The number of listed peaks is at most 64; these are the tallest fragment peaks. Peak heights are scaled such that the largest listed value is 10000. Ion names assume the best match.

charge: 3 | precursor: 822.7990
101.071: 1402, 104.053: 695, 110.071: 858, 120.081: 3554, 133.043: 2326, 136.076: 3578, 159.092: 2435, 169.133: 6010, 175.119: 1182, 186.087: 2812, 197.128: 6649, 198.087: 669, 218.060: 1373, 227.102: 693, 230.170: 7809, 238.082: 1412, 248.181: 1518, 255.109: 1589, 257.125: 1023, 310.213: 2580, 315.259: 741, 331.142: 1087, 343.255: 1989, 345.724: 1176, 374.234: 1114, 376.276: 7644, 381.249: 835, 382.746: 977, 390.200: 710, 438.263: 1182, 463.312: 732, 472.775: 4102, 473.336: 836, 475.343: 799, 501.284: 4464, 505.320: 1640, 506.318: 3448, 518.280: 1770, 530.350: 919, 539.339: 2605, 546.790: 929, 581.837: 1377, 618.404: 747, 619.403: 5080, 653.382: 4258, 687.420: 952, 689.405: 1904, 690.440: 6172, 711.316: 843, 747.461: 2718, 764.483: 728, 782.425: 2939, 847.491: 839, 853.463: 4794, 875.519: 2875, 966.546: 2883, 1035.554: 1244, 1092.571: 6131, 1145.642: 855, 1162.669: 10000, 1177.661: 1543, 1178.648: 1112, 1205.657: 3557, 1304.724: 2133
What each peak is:
Imm-Q 101.071
Imm-C(cam) 133.043
Imm-Y 136.076
int(VP-CO) 169.133
int(GQ) 186.087
int(VP) 197.128
int(C[Carbamidomethyl]G) 218.060
intact tag 230.170
int(AGQ) 257.125
int(LVP) 310.213
a1 315.259
int(C[Carbamidomethyl]GL) 331.142
b1 343.255
y1 376.276
int(PVLA) 381.249
b2 506.318
y2 539.339
y8^2+ 581.837
b3 619.403
y3 653.382
b4 690.440
b5 747.461
y4 782.425
y5 853.463
b6 875.519
y6 966.546
b7 1035.554
b8 1092.571
y8-NH3 1145.642
y8 1162.669
a9 1177.661
b9 1205.657
b10 1304.724
Best candidate: [TMT6plex]-IYIAGQC[Carbamidomethyl]GLVPVLAENYK[TMT6plex]
Conf.: 0.99
Modified residues: a TMT 6/10/11-plex tag on the N-terminus, carbamidomethylation on C7 and a TMT 6/10/11-plex tag on K18; Formula: C108[13C]8H186N24[15N]2O30S; Mass error: -0.3 ppm; Bond coverage: 16 of 17; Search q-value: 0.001; Precursor neutral mass: 2465.375 Da

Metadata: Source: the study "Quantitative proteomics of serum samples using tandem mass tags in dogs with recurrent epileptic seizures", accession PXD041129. Sample species: Canis lupus. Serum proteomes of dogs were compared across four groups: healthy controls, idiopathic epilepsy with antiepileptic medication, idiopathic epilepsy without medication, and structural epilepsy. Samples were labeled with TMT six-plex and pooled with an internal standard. Sample details: material: serum. For digestion, trypsin was used. The mass spectrometer was Q Exactive.